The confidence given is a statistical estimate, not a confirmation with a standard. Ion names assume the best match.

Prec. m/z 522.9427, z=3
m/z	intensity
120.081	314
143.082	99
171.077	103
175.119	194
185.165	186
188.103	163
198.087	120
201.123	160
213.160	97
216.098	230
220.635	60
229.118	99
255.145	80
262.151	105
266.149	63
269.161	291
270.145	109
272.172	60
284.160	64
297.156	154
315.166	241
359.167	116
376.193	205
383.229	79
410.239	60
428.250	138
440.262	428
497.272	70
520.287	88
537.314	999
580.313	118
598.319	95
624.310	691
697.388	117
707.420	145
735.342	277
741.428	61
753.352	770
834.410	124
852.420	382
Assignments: y1 +R at 175.119, y2 +S at 262.151, y3 +N at 376.193, y5 +TF at 624.310, y6 +E at 753.352, y7 +V at 852.420, b2 +NT at 216.098, b3 +V at 315.166, b4 +L at 428.250, y3-NH3 at 359.167, y6-H2O at 735.342, y7-H2O at 834.410, b2-H2O at 198.087, b3-H2O at 297.156, b4-H2O at 410.239, b5-H2O at 497.272, b6-H2O at 598.319, b7-H2O at 697.388, a2 at 188.103, internal VL-CO at 185.165, internal TV at 201.123, internal VL at 213.160, internal VE at 229.118, immonium F at 120.081
Best candidate: NTVLSTVVETFNSR
Probability: 99%
Modifications: none
Chemical formula: C67H111N19O24
Calculated mass: 1565.8049 Da
Precursor error: +0.9 ppm
Bond coverage: 9 of 13
Precursor neutral mass: 1565.806 Da
Order taken from the database: N1-T2, S5-V7, T10-F11

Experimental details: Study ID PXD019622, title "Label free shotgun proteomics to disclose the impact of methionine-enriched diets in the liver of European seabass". Source organism: Dicentrarchus labrax. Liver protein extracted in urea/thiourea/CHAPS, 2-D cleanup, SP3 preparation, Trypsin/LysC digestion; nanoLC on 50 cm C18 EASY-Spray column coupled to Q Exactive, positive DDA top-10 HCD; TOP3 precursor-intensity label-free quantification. Sample details: material: liver; time: 85 days of feeding. The protease used was trypsin. The experiment used Q Exactive as its mass spectrometer.